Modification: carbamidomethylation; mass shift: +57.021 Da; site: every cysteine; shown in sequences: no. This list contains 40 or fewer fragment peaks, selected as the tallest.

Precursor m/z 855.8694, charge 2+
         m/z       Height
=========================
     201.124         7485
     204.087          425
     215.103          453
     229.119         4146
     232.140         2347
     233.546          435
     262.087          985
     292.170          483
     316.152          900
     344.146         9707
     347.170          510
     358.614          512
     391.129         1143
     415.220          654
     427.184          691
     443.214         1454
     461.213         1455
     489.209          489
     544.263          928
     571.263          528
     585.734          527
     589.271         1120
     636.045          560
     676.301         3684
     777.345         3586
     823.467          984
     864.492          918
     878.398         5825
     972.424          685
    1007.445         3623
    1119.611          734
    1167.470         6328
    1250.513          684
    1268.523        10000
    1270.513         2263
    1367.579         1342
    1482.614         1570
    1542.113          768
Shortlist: unknown

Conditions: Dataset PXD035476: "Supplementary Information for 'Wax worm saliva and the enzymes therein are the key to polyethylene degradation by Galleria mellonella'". Sample: Galleria mellonella. The sample: material: saliva; time: larva; medium: beeswax. Digestion was done with trypsin. The peptides were measured on Q Exactive HF.